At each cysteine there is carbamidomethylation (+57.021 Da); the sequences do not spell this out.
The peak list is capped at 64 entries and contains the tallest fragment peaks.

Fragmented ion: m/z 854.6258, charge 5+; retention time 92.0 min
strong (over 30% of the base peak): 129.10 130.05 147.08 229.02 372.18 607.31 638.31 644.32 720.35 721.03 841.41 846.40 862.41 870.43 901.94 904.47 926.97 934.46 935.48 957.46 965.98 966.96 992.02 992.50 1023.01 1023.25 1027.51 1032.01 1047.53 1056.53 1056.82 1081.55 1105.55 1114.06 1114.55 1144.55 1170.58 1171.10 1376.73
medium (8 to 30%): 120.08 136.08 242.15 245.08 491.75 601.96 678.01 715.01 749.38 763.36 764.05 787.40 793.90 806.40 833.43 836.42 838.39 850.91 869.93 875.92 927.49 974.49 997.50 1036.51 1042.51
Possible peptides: {"KACVIHGTDLKDFTSEQIDEILQNHTEIVFARTSPQQ": "good, 90%"}
PTMs: only the fixed ones | Elemental formula: C185H294N52O62S | Mass error: -5.7 ppm | Explained intensity: 34% | From protein: Sodium/potassium-transporting ATPase subunit alpha-3 (ATP1A3, P13637) | Residues: 651-687 | Protein's organism: Homo sapiens | Neutral mass: 4268.093 Da | Order not fixed by the main ion series: K1-D9, L10-T14, S15-E16, I18-D19, I21-H25, T26-V29, A31-S34, P35-Q36
Matched peaks: 147.08 y1, 372.18 y3, 787.40 y7, 934.46 y8, 1376.73 y12, 491.75 b9^2, 793.90 b14^2, 901.94 b16^2, 965.98 b17^2, 644.32 b17^3, 720.35 b19^3, 1144.55 b20^2, 763.36 b20^3, 130.05 y1-17, 869.93 y15-17^2, 1047.53 y18-17^2, 749.38 b7-17, 957.46 b17-17^2, 120.08 immonium F, 870.43 y15-17^2 iso1

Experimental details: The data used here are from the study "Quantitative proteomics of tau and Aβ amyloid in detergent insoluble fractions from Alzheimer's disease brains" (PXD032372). The biological material was derived from Homo sapiens. Experimental condition: material: frontal cortex; clinical group: Alzheimer's disease. The proteins had been digested by Lys-N. Spectra were recorded on Orbitrap Eclipse using HCD fragmentation.